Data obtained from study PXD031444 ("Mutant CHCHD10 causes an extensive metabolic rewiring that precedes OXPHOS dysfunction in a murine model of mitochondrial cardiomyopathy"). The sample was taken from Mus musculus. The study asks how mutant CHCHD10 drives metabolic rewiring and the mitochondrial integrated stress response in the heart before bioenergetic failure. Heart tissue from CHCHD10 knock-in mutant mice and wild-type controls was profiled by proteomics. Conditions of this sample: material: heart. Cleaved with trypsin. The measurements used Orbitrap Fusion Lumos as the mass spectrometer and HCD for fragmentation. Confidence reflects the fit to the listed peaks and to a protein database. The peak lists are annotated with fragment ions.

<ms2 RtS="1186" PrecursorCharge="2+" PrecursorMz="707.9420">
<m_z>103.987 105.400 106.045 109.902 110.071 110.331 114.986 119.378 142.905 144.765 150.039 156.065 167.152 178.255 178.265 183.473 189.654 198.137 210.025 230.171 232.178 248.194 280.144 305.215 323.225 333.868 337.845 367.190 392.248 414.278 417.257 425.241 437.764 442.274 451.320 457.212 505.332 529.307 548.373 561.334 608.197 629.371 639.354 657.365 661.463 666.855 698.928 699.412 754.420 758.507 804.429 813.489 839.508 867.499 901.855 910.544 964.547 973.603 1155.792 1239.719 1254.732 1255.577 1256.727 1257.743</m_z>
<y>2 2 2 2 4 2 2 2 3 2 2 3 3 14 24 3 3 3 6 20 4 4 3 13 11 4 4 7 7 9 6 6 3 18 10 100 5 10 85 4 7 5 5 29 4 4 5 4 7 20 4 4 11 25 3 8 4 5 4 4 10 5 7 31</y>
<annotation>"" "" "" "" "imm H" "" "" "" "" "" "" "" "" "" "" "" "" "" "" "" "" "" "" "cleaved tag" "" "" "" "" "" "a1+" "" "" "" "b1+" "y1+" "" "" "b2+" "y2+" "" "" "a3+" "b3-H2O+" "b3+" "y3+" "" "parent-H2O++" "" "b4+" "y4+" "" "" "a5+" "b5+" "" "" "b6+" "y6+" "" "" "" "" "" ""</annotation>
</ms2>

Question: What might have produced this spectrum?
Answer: (+304.21)-HSQPIPK(+304.21) (90%)

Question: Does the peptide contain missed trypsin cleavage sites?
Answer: None.